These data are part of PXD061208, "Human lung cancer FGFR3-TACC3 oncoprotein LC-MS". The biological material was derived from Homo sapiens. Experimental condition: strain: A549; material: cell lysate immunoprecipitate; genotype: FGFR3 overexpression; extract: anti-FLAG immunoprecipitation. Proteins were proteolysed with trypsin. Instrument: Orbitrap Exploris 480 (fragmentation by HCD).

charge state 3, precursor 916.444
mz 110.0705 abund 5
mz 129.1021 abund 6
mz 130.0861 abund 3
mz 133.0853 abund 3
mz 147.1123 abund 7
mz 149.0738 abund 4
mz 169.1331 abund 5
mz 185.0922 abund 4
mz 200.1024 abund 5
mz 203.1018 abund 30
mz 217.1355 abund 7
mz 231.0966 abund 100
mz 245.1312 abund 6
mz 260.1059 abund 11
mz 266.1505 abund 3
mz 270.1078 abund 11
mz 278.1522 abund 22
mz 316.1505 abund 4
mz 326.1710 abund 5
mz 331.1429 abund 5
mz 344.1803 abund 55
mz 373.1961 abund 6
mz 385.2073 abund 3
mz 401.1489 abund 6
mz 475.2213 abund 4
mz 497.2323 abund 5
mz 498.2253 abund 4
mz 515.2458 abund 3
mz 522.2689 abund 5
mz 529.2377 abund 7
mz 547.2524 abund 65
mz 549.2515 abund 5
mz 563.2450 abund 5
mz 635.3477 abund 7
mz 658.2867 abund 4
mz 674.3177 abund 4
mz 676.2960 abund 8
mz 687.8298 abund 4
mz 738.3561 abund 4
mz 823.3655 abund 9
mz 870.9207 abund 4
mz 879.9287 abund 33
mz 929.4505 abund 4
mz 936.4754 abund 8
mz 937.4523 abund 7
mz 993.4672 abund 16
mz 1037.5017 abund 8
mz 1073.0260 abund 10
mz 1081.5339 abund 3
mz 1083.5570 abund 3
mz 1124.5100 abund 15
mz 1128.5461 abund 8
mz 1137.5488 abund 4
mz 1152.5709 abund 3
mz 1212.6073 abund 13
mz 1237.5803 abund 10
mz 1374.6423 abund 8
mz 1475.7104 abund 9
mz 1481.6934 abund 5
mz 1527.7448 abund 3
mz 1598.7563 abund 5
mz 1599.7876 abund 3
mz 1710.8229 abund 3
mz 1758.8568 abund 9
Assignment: TELMQASLDPSVTHLMGLFEPGDMK (90%)
PTMs: none; Cleavages seen: 17 of 24; Protein: Alkaline phosphatase, placental type (ALPP, P05187); Protein positions: 273-297; Protein's organism: Homo sapiens; Precursor neutral mass: 2746.310 Da
Ion assignments:
| m/z | ion |
|---|---|
| 110.0705 | imm H |
| 129.1021 | y_1-H2O |
| 130.0861 | y_1-NH3 |
| 147.1123 | y_1 |
| 185.0922 | internal-PS |
| 200.1024 | internal-QA |
| 203.1018 | a_2 |
| 217.1355 | internal-LM-CO |
| 231.0966 | b_2 |
| 245.1312 | internal-LM |
| 260.1059 | internal-MQ |
| 270.1078 | internal-PGD |
| 278.1522 | y_2 |
| 316.1505 | internal-SLD |
| 326.1710 | b_3-H2O |
| 331.1429 | internal-MQA |
| 344.1803 | b_3 |
| 385.2073 | internal-PSVT |
| 401.1489 | internal-PGDM |
| 475.2213 | b_4 |
| 497.2323 | y_9++ |
| 522.2689 | internal-PSVTH |
| 529.2377 | y_5-H2O |
| 547.2524 | y_5 |
| 635.3477 | internal-PSVTHL |
| 658.2867 | y_6-H2O |
| 674.3177 | b_6 |
| 676.2960 | y_6 |
| 687.8298 | y_12++ |
| 738.3561 | y_13++ |
| 823.3655 | y_7 |
| 870.9207 | y_16-H2O++ |
| 879.9287 | y_16++ |
| 937.4523 | y_17++ |
| 993.4672 | y_9 |
| 1037.5017 | y_19++ |
| 1073.0260 | y_20++ |
| 1124.5100 | y_10 |
| 1128.5461 | y_21-NH3++ |
| 1237.5803 | y_11 |
| 1374.6423 | y_12 |
| 1475.7104 | y_13 |
| 1758.8568 | y_16 |